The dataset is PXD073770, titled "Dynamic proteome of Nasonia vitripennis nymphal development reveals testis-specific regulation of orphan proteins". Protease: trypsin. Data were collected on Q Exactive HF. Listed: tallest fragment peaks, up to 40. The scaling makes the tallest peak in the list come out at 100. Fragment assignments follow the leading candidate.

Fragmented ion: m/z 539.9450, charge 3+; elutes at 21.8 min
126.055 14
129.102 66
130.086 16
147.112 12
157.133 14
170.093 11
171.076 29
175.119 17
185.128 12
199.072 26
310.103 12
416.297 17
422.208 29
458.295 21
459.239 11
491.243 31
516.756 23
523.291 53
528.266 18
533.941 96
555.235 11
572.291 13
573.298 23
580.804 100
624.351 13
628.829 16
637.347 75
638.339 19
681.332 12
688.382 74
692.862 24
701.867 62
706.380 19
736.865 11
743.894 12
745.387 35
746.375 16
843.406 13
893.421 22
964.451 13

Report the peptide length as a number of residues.
Number of residues: 13.

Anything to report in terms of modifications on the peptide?
Nope.

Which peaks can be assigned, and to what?
129.10 = y1-H2O | 130.09 = y1-NH3 | 147.11 = y1 | 199.07 = b2-NH3 | 416.30 = y3 | 523.29 = y8(2+) | 533.94 = prec-H2O(3+) | 555.24 = b5-H2O | 572.29 = y9-NH3(2+) | 580.80 = y9(2+) | 628.83 = y10-NH3(2+) | 637.35 = y10(2+) | 692.86 = y11-H2O(2+) | 701.87 = y11(2+) | 736.87 = y12-NH3(2+) | 745.39 = y12(2+)

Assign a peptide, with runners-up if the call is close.
1) QSELDNTREELRK (99%)